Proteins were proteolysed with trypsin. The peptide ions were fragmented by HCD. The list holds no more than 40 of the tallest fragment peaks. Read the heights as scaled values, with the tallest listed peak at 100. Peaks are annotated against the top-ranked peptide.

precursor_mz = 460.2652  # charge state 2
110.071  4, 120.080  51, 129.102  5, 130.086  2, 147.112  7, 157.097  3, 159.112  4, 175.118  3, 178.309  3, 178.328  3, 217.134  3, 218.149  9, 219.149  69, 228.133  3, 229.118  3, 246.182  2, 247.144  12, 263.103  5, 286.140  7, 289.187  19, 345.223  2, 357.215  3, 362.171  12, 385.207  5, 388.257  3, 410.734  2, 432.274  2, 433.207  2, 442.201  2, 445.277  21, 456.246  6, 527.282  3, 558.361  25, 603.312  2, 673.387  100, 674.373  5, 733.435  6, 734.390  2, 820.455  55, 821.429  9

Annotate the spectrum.
y1 at 147.112 | y2 at 218.149 | y3 at 289.187 | y4 at 388.257 | y5 at 445.277 | y6 at 558.361 | y7 at 673.387 | y8 at 820.455 | y8++ at 410.734 | b2 at 247.144 | b3 at 362.171 | y1-H2O at 129.102 | y1-NH3 at 130.086 | a2 at 219.149 | internal GV at 157.097 | internal GVA at 228.133 | internal DL at 229.118 | internal FD at 263.103 | internal DLG at 286.140 | internal DLGV at 385.207 | internal FDLG at 433.207 | imm F at 120.080

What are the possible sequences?
VFDLGVAAK - 99%

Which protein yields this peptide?
RHTO0S03e00496g1_1 (RHTO0S_03e00496g, A0A061AL49, Rhodotorula toruloides), residues 377 to 385 (shared; other genes: 1).

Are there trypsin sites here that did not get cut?
It has none.